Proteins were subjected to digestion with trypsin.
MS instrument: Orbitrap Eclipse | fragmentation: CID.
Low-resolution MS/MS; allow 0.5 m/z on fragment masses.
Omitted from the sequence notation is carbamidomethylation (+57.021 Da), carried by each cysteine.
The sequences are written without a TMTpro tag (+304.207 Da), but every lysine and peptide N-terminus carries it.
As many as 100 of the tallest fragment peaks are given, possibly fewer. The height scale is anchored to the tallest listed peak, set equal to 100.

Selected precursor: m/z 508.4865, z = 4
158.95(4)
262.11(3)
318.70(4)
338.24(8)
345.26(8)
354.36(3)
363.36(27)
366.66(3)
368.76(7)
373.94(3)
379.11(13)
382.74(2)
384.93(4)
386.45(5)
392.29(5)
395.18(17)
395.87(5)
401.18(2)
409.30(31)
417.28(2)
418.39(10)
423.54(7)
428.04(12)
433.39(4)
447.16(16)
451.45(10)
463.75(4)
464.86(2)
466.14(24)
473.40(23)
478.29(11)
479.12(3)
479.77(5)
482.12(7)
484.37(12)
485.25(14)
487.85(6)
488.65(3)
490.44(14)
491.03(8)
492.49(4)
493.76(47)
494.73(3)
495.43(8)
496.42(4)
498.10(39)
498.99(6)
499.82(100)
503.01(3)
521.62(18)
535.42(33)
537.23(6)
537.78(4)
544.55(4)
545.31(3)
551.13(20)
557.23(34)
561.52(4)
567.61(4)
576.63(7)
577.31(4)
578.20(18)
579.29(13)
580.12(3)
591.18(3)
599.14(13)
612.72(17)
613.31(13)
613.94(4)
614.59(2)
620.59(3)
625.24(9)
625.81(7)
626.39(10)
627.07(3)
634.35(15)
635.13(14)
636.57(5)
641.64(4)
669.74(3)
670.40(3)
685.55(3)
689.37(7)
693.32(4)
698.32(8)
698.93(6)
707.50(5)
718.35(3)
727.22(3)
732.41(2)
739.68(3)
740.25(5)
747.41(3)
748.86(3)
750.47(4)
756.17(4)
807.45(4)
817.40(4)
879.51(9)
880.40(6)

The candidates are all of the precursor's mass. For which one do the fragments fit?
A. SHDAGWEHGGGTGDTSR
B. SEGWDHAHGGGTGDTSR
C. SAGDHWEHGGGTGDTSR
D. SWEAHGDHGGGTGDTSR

Option B: SEGWDHAHGGGTGDTSR.

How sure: high, 99%
Assigned peaks:
- 557.23: b14+++
- 535.42: y5+
- 409.30: b8+++
- 363.36: y3+
- 466.14: b11+++
- 521.62: b2+
- 447.16: b10+++
- 634.35: y13++
- 478.29: y4+
- 879.51: b5+
- 698.32: b11++
- 880.40: b5+ 13C
- 636.57: y6+
- 392.29: b1+
- 807.45: y9+
- 750.47: y8+
- 479.12: y4+ 13C